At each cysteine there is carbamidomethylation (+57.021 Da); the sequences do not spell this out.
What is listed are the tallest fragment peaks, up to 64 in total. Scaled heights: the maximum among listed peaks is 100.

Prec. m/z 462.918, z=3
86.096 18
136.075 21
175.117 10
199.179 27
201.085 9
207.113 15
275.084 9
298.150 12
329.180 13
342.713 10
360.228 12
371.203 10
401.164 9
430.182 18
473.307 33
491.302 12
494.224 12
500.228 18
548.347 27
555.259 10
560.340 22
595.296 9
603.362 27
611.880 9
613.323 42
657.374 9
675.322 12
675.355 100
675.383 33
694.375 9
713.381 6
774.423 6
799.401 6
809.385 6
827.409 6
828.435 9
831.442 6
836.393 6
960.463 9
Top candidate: LIAEEGVDSLNVK
Estimated confidence: firm
PTMs: none
Molecular formula: C60H103N15O22
Theoretical neutral mass: 1385.7402 Da
Bond coverage: 6 of 12
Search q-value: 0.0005
Organism: Homo sapiens
Observed mass: 1385.732 Da
Order taken from the database: L1-E5, N11-K13
Fragment annotation: {"86.096": "Imm-L/I", "199.179": "a_2", "201.085": "internal AE", "329.180": "y_6-H2O++", "360.228": "y_3", "401.164": "internal EGVD", "473.307": "y_4", "560.340": "y_5", "595.296": "b_6-H2O", "613.323": "b_6", "675.355": "y_6", "694.375": "b_7-H2O", "774.423": "y_7", "809.385": "b_8-H2O", "827.409": "b_8", "831.442": "y_8"}

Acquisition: This sample is of Homo sapiens origin. Sample conditions: strain: 585A1 induced pluripotent stem cell line; material: cells. Peptides were generated by digestion with trypsin. The instrument used was TripleTOF 5600.